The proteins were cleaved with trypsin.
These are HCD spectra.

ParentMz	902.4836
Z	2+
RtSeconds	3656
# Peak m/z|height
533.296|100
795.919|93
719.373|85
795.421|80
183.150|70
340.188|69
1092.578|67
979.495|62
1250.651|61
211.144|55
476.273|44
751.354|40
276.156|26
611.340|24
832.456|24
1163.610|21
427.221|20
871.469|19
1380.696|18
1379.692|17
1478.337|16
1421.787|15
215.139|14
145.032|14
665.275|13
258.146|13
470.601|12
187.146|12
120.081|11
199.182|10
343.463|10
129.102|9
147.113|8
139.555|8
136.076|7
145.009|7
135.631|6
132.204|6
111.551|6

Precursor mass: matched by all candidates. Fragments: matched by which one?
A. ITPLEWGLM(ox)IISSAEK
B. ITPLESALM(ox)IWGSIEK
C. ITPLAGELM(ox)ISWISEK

Answer: B
Totals of matched b and y ions: 6 for A, 13 for B and 6 for C.

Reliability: 99%
Peak annotations: 129.102: y1-H2O, 147.113: y1, 183.150: internal PL-CO, 187.146: a2, 211.144: internal PL, 215.139: b2, 258.146: y2-H2O, 276.156: y2, 340.188: internal PLE, 427.221: internal PLES, 476.273: y4, 533.296: y5, 611.340: internal PLESAL, 719.373: y6, 795.421: y14^2+, 795.919: y14^2+ 13C, 832.456: y7, 979.495: y8, 1092.578: y9, 1163.610: y10, 1250.651: y11, 1379.692: y12, 1380.696: y12 13C